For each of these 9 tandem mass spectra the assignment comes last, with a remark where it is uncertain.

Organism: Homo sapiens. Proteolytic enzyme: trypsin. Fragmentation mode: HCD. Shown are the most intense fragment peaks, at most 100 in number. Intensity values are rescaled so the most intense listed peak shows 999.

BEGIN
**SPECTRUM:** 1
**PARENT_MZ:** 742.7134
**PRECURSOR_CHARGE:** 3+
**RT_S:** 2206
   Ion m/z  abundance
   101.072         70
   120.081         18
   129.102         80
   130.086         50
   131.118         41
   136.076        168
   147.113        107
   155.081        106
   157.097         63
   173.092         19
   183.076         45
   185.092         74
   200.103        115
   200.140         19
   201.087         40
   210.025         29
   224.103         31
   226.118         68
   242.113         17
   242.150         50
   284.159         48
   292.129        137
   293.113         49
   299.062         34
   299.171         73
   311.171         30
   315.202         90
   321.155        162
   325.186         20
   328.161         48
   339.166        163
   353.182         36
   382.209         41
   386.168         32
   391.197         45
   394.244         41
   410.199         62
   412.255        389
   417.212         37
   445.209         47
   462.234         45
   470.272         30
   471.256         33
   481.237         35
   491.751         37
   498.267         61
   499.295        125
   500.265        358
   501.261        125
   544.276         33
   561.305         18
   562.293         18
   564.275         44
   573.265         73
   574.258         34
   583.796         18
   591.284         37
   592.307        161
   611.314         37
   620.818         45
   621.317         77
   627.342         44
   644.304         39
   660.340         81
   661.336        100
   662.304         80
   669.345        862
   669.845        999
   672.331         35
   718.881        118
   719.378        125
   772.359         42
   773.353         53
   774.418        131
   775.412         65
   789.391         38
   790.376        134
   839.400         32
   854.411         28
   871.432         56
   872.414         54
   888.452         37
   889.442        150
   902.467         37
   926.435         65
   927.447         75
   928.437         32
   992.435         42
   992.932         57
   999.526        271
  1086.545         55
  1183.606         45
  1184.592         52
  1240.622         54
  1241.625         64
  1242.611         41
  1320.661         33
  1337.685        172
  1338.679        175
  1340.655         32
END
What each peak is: {"147.113": "y1 +K", "315.202": "y3 +PA", "412.255": "y4 +P", "627.342": "y6 +QS", "774.418": "y7 +F", "902.467": "y8 +Q", "999.526": "y9 +P", "500.265": "y9^2", "1183.606": "y11 +PS", "592.307": "y11^2", "1240.622": "y12 +G", "620.818": "y12^2", "1337.685": "y13 +P", "669.345": "y13^2", "718.881": "y14^2 +V", "200.103": "b2 +AQ", "328.161": "b3 +Q", "498.267": "b5 +GL", "661.336": "b6 +Y", "790.376": "b7 +Q(+0.98)", "889.442": "b8 +V", "129.102": "y1-18", "130.086": "y1-17", "200.140": "y2-18", "394.244": "y4-18", "491.751": "y9-17^2", "583.796": "y11-17^2", "1320.661": "y13-17", "660.340": "y13-18^2", "183.076": "b2-17", "481.237": "b5-17", "644.304": "b6-17", "772.359": "b7-18", "773.353": "b7-17", "871.432": "b8-18", "872.414": "b8-17", "470.272": "a5", "155.081": "int. PG", "157.097": "int. PS-28", "185.092": "int. PS", "224.103": "int. GPS-18", "226.118": "int. PQ", "242.113": "int. GPS", "293.113": "int. YQ(+0.98)", "299.171": "int. QGL", "339.166": "int. PGPS", "353.182": "int. SPPA", "462.234": "int. QGLY", "564.275": "int. PGPSPQ", "101.072": "Q immonium", "120.081": "F immonium", "136.076": "Y immonium", "669.845": "y13^2 13C", "719.378": "y14^2 13C", "1241.625": "y12 13C", "1338.679": "y13 13C"}
Proposed sequence: AQQGLYQ(+0.98)VPGPSPQFQSPPAK, 0.95
Monoisotopic mass: 2225.1117 Da
Precursor mass error: +3.0 ppm

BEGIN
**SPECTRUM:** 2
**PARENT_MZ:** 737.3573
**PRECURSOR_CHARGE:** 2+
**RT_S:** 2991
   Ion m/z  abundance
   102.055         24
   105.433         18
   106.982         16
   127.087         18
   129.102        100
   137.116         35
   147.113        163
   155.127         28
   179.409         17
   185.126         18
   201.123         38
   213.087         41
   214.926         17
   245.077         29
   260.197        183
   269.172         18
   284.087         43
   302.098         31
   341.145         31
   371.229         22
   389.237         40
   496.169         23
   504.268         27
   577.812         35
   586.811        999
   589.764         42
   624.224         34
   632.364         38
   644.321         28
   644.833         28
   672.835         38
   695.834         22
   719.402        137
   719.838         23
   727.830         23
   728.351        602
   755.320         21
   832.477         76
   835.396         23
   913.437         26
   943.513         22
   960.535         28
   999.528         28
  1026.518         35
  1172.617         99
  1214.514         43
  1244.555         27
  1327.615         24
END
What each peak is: {"147.113": "y1 +K", "260.197": "y2 +L", "389.237": "y3 +E", "504.268": "y4 +D", "632.364": "y5 +K", "832.477": "y7 +LS", "960.535": "y8 +Q", "1172.617": "y10 +PD", "586.811": "y10^2", "644.321": "y11^2 +D", "672.835": "y12^2 +G", "302.098": "b3 +EGD", "755.320": "b7", "1214.514": "b11", "1327.615": "b12 +L", "129.102": "y1-18", "371.229": "y3-18", "943.513": "y8-17", "577.812": "y10-18^2", "284.087": "b3-18", "496.169": "b5-18", "624.224": "b6-18", "102.055": "a1", "728.351": "parent-18^2", "201.123": "int. LS", "213.087": "int. DP", "245.077": "int. DE", "341.145": "int. PDQ"}
Proposed sequence: EGDPDQLSKDELK, 0.99
Monoisotopic mass: 1472.6995 Da
Precursor mass error: +0.4 ppm

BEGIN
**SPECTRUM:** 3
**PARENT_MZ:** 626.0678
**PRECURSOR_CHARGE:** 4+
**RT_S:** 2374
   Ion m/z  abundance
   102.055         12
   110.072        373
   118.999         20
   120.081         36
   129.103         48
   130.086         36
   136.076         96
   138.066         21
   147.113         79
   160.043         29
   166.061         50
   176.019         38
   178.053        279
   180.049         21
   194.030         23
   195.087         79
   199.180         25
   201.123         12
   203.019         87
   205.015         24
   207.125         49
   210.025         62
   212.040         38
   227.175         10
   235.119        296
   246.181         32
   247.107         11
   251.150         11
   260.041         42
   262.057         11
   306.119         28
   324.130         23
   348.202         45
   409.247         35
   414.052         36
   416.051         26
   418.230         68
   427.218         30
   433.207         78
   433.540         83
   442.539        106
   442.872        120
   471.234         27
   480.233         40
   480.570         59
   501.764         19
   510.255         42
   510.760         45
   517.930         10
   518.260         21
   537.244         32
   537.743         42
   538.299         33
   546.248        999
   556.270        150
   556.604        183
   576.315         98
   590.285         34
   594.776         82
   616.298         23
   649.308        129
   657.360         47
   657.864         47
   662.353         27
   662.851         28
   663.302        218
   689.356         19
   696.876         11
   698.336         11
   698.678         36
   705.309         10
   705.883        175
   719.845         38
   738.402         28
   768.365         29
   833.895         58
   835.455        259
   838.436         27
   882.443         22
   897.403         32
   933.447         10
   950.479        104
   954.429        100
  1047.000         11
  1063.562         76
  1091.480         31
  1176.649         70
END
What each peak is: {"147.113": "y1 +K", "246.181": "y2 +V", "409.247": "y3 +Y", "738.402": "y6 +TVE", "835.455": "y7 +P", "418.230": "y7^2", "950.479": "y8 +D", "1063.562": "y9 +L", "1176.649": "y10 +L", "657.360": "y11^2 +H", "705.883": "y12^2 +P", "195.087": "b2 +HG", "324.130": "b3 +E", "1091.480": "b9", "546.248": "b9^2", "594.776": "b10^2 +P", "663.302": "b11^2 +H", "442.539": "b11^3", "719.845": "b12^2 +L", "480.233": "b12^3", "517.930": "b13^3 +L", "833.895": "b14^2 +D", "556.270": "b14^3", "1047.000": "b18^2", "698.336": "b18^3", "129.103": "y1-18", "130.086": "y1-17", "933.447": "y8-17", "696.876": "y12-18^2", "306.119": "b3-18", "537.244": "b9-18^2", "199.180": "int. LL-28", "201.123": "int. TV", "207.125": "int. PH-28", "227.175": "int. LL", "235.119": "int. PH", "251.150": "int. HL", "348.202": "int. PHL", "427.218": "int. LDPT", "576.315": "int. PHLLD", "590.285": "int. PTVEY", "102.055": "E immonium", "110.072": "H immonium", "120.081": "F immonium", "136.076": "Y immonium", "442.872": "b11^3 13C", "480.570": "b12^3 13C", "537.743": "b9-18^2 13C", "556.604": "b14^3 13C", "657.864": "y11^2 13C"}
Proposed sequence: HGETFTFRDPHLLDPTVEYVK, 0.99
Monoisotopic mass: 2500.2387 Da
Precursor mass error: +1.4 ppm

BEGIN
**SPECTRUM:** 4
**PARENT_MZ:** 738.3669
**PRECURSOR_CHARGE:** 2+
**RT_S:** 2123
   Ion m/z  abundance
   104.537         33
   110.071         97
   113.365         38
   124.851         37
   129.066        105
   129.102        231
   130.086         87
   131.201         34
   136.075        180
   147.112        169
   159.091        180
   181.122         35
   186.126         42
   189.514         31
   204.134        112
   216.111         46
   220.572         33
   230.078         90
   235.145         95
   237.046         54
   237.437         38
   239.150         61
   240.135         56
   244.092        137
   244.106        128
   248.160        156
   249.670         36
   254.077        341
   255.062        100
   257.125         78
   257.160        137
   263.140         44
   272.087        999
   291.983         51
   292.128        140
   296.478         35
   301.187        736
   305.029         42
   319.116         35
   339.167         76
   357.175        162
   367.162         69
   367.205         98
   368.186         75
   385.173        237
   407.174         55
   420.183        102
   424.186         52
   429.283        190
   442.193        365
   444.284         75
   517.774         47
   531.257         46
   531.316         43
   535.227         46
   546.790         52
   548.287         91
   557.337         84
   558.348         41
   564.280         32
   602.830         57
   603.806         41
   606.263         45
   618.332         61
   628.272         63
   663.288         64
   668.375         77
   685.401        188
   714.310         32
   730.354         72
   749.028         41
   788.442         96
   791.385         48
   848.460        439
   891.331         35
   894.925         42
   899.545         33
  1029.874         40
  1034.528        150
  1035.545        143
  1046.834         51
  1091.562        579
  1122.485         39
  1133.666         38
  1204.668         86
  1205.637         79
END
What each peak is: {"147.112": "y1 +K", "204.134": "y2 +G", "301.187": "y3 +P", "429.283": "y4 +K", "557.337": "y5 +Q", "685.401": "y6 +Q", "848.460": "y7 +Y", "1034.528": "y8 +W", "517.774": "y8^2", "1091.562": "y9 +G", "602.830": "y10^2 +L", "272.087": "b2 +(+42.01)-ND", "385.173": "b3 +L", "442.193": "b4 +G", "628.272": "b5 +W", "129.102": "y1-18", "130.086": "y1-17", "668.375": "y6-17", "254.077": "b2-18", "255.062": "b2-17", "367.162": "b3-18", "424.186": "b4-18", "129.066": "a1", "244.092": "a2", "357.175": "a3", "244.106": "int. GW", "257.125": "int. QQ", "257.160": "int. QK", "292.128": "int. YQ", "407.174": "int. GWY", "535.227": "int. GWYQ", "606.263": "int. WYQQ", "136.075": "Y immonium", "159.091": "W immonium"}
Proposed sequence: (+42.01)-NDLGWYQQKPGK, 0.99
Monoisotopic mass: 1474.7205 Da
Precursor mass error: -0.8 ppm

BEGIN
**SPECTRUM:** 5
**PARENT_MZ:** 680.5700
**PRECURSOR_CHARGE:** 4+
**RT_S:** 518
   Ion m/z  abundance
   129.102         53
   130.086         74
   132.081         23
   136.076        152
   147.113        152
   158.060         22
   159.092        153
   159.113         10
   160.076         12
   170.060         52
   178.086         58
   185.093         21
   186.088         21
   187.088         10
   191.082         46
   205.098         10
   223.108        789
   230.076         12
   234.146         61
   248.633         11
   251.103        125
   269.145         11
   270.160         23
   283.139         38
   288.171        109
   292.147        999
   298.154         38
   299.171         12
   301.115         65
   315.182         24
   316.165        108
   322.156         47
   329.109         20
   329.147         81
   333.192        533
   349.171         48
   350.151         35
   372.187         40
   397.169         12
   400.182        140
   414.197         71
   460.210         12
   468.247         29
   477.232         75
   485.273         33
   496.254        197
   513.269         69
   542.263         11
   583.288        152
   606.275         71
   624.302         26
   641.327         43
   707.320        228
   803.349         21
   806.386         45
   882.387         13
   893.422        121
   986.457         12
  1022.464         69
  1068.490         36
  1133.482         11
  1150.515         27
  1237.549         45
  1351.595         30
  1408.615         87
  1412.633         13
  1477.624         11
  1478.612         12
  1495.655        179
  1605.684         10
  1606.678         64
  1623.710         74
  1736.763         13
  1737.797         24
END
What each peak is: {"147.113": "y1 +K", "234.146": "y2 +S", "349.171": "y3 +D", "477.232": "y4 +Q", "606.275": "y5 +E", "707.320": "y6 +T", "806.386": "y7 +V", "893.422": "y8 +S", "1022.464": "y9 +E", "1150.515": "y10 +Q", "1237.549": "y11 +S", "1351.595": "y12 +N", "1408.615": "y13 +G", "1495.655": "y14 +S", "1623.710": "y15 +Q", "1068.490": "y20^2", "129.102": "y1-18", "130.086": "y1-17", "460.210": "y4-17", "1133.482": "y10-17", "1477.624": "y14-18", "1478.612": "y14-17", "1605.684": "y15-18", "1606.678": "y15-17", "803.349": "y15-18^2", "333.192": "b5-18^2", "299.171": "int. NAL", "301.115": "int. DNA", "329.147": "int. VDN", "400.182": "int. VDNA", "414.197": "int. DNAL", "159.092": "W immonium"}
Proposed sequence: (+42.01)-VQWKVDNALQSGNSQESVTEQDSK, 0.90
Monoisotopic mass: 2718.2733 Da
Precursor mass error: -8.2 ppm

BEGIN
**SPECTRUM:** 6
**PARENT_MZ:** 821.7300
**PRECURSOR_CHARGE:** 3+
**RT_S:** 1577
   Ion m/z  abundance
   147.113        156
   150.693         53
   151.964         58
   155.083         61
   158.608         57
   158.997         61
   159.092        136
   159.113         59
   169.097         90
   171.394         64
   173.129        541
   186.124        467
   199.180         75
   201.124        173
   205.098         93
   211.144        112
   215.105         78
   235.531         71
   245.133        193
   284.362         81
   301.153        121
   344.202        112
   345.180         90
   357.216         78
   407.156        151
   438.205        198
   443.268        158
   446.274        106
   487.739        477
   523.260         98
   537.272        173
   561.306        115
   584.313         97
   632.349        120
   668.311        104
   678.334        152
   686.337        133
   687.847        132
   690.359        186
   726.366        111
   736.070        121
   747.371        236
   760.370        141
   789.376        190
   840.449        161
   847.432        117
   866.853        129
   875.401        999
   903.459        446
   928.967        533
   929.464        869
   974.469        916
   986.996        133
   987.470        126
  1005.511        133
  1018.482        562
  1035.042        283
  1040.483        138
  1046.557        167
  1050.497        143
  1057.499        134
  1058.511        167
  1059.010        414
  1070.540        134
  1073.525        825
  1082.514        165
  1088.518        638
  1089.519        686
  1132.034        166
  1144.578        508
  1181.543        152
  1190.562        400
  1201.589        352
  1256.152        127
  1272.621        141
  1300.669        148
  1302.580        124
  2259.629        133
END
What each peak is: {"147.113": "y1 +K", "446.274": "y3 +LW", "561.306": "y4 +D", "632.349": "y5 +A", "747.371": "y6 +D", "903.459": "y8 +GV", "1018.482": "y9 +D", "1089.519": "y10 +A", "1190.562": "y11 +T", "760.370": "b7", "875.401": "b8 +D", "438.205": "b8^2", "974.469": "b9 +V", "487.739": "b9^2", "1073.525": "b10 +V", "537.272": "b10^2", "1144.578": "b11 +A", "687.847": "b13^2 +Q(+0.98)T", "1302.580": "y12-17", "1088.518": "y21-17^2", "523.260": "b5-17", "1057.499": "b21-17^2", "169.097": "int. AP", "215.105": "int. DV", "159.092": "W immonium"}
Proposed sequence: NRAPTGYDVVAQ(+0.98)TADGVDADLWK, 0.85 or NRAPTGYDVVAQTADGVDADLWK picked at isotope +1, 0.10
Either deamidation, or the instrument picked a heavier isotope.
Monoisotopic mass: 2462.1714 Da
Precursor mass error: -1.3 ppm

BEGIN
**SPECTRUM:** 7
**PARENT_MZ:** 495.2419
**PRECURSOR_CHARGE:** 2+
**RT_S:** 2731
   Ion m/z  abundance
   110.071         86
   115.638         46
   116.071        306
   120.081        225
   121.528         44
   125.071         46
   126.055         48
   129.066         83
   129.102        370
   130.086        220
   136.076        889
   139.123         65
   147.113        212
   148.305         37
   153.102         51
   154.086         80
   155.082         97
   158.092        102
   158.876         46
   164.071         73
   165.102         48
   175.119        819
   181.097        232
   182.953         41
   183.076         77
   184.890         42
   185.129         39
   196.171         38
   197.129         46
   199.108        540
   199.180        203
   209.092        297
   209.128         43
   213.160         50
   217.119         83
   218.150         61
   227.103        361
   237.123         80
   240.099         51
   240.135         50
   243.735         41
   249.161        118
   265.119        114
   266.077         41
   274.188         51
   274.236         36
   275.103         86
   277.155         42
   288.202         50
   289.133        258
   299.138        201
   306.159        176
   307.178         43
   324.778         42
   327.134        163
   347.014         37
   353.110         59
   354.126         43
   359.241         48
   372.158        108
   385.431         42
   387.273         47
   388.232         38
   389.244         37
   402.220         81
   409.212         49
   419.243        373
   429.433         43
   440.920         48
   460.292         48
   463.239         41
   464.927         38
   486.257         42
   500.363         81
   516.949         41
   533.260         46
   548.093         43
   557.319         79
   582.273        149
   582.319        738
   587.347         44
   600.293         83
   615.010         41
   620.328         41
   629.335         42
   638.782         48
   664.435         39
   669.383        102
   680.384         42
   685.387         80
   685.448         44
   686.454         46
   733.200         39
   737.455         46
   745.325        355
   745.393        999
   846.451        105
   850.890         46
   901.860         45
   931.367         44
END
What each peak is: {"175.119": "y1 +R", "306.159": "y2 +M", "419.243": "y3 +I", "158.092": "y1-17", "289.133": "y2-17", "402.220": "y3-17", "227.103": "b2-18", "116.071": "a1", "217.119": "a2", "136.076": "Y immonium"}
Proposed sequence: (+42.01)-TTYYIMR, 0.90
Monoisotopic mass: 988.4688 Da
Precursor mass error: +0.4 ppm

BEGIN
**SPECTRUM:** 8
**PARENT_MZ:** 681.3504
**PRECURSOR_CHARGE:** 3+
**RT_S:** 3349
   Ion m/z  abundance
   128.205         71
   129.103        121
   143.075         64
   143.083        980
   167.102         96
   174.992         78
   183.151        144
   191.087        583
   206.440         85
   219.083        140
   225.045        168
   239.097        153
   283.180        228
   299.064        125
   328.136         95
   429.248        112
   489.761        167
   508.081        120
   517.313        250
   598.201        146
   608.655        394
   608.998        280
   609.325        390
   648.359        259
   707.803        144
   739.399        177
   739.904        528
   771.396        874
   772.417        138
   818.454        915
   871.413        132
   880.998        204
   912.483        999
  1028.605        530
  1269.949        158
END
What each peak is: {"517.313": "y5", "648.359": "y6 +M", "818.454": "y8 +GI", "1028.605": "y10 +PI", "771.396": "y15^2", "912.483": "y18^2 +PGK", "608.655": "y18^3", "219.083": "b2 +SM", "429.248": "y4-17", "739.399": "y15-64^2", "191.087": "a2", "283.180": "int. PGK"}
Proposed sequence: SMPGKPPGM(+15.99)DPIGIMASALR, 0.90
Monoisotopic mass: 2041.0159 Da
Precursor mass error: +6.6 ppm

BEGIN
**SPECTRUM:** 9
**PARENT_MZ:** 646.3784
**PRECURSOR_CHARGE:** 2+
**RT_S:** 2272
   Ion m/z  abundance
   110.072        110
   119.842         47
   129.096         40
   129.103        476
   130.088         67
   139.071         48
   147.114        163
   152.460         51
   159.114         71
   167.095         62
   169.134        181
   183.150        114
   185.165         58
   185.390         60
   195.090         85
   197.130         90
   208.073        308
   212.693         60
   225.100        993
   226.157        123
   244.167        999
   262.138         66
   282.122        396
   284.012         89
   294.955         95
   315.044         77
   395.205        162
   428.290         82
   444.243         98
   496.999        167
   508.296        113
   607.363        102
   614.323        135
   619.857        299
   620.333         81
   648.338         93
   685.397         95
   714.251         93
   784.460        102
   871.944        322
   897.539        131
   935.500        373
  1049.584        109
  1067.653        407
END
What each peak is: {"147.114": "y1 +K", "244.167": "y2 +P", "428.290": "y4 +AL", "685.397": "y6 +Q(+0.98)Q", "784.460": "y7 +V", "897.539": "y8 +L", "1067.653": "y10 +GL", "225.100": "b2 +SH", "282.122": "b3 +G", "395.205": "b4 +L", "508.296": "b5 +L", "607.363": "b6 +V", "935.500": "b9 +Q(+0.98)QA", "129.103": "y1-18", "130.088": "y1-17", "226.157": "y2-18", "167.095": "int. HG-28", "195.090": "int. HG", "110.072": "H immonium"}
Proposed sequence: SHGLLVQ(+0.98)QALPK, 0.50 or SHGLLVQQ(+0.98)ALPK, 0.45
Same sequence; the site is what is uncertain.